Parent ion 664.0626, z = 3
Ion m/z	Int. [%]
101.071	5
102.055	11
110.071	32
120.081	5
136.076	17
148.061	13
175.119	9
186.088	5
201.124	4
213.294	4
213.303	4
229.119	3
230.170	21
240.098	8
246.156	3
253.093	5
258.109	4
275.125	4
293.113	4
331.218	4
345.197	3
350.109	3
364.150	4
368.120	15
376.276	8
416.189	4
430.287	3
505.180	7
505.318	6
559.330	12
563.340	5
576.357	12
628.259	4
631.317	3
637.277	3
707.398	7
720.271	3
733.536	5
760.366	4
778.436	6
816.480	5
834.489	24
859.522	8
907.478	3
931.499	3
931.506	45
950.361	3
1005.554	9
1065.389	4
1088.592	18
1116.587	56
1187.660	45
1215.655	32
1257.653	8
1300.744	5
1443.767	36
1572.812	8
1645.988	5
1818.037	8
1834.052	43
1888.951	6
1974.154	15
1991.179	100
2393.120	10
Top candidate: (tmt)-DAVVGRPSMDK(tmt)K(tmt), probability 0.90
Modified residues: a TMT 6/10/11-plex tag on the N-terminus, a TMT 6/10/11-plex tag on K11 and a TMT 6/10/11-plex tag on K12; Theoretical neutral mass: 1989.1650 Da; Error: +0.5 ppm; Explained intensity: 6%; Source protein: Atlastin-3 (ATL3, Q6DD88); Taxon: Homo sapiens
Interpreted peaks:
376.276 → y1
733.536 → y2
1645.988 → y11
345.197 → b1
1257.653 → b10
230.170 → intact tag

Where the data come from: Taxonomy: Homo sapiens. Experimental condition: material: esophageal biopsy; multiplexed: Barrett's esophagus, paired adjacent normal and non-Barrett's control biopsies. Cleaved with trypsin. The peptides were measured on Q Exactive HF-X. Where isotope peaks gave a fragment's charge, it was converted to its singly charged m/z.